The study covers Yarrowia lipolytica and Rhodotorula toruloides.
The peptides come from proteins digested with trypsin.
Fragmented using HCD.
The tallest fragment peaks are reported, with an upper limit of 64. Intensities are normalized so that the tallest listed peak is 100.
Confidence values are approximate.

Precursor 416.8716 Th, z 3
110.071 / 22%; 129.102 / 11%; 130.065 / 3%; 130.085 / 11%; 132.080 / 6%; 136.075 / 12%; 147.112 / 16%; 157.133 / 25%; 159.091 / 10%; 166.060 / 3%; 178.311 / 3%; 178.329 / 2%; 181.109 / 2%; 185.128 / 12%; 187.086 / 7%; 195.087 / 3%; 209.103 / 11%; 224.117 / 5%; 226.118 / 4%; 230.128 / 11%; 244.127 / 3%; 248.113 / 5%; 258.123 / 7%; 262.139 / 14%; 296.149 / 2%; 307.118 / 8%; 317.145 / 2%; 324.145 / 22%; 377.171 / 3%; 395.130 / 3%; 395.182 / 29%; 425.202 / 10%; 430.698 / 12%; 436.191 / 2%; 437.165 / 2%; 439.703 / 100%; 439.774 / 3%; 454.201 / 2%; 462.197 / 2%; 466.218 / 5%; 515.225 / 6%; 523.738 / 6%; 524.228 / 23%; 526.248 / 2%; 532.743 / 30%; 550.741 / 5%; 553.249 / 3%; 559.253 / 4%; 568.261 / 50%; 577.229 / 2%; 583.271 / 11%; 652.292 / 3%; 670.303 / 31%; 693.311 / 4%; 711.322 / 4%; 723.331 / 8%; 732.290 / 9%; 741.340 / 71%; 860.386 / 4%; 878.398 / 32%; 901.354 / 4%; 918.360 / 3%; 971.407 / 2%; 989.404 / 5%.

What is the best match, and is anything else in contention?
LAWHASGTYDK - 99%

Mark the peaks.
y1 147.112
y2 262.139
y3 425.202
y4 526.248
y5 583.271
y6 670.303
y7 741.340
y8 878.398
y8²⁺ 439.703
y9²⁺ 532.743
y10²⁺ 568.261
b2 185.128
y1-H2O 129.102
y1-NH3 130.085
y2-H2O 244.127
y6-H2O 652.292
y7-H2O 723.331
y8-H2O 860.386
y8-H2O²⁺ 430.698
y9-H2O²⁺ 523.738
y9-NH3²⁺ 524.228
y10-H2O²⁺ 559.253
a2 157.133
int(HA-CO) 181.109
int(HA) 209.103
int(AW-CO) 230.128
int(AW) 258.123
int(WH-CO) 296.149
int(ASGT) 317.145
int(WH) 324.145
int(AWH) 395.182
int(GTYD) 437.165
int(AWHA) 466.218
imm. H 110.071
imm. Y 136.075
imm. W 159.091